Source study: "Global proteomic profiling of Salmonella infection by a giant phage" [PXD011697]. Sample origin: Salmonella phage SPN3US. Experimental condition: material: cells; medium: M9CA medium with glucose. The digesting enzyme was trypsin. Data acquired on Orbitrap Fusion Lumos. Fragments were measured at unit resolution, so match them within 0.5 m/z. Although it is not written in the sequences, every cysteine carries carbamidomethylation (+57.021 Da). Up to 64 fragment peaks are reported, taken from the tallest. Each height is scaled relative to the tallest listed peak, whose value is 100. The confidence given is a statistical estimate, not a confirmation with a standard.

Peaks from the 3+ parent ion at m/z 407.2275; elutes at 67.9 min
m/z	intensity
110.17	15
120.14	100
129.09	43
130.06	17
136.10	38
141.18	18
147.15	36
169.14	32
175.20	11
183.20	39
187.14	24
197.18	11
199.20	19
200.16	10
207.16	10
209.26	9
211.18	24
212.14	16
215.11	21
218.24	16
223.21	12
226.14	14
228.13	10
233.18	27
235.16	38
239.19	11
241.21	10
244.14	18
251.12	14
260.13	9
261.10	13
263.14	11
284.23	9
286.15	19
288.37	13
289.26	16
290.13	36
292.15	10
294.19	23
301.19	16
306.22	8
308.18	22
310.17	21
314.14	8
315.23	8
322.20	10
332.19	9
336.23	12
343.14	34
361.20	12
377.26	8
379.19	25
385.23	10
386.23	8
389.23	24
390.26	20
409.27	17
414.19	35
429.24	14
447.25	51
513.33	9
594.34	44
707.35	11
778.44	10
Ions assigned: 147.15 y1+; 218.24 y2+; 289.26 y3+; 447.25 y5+; 594.34 y6+; 707.35 y7+; 778.44 y8+; 129.09 b2+; 228.13 b3+; 343.14 b4+; 513.33 b6+; 429.24 y5-H2O+; 315.23 a4+; 120.14 immonium F
Candidate: GAVDVALFGTAAK (0.99)
Modified residues: none
Precursor mass error: -0.1 ppm
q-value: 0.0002
Protein match: Uncharacterized protein (SPN3US_0053, G5DEE6)
Measured neutral mass: 1218.661 Da
Order taken from the database: G1-A2, G9-T10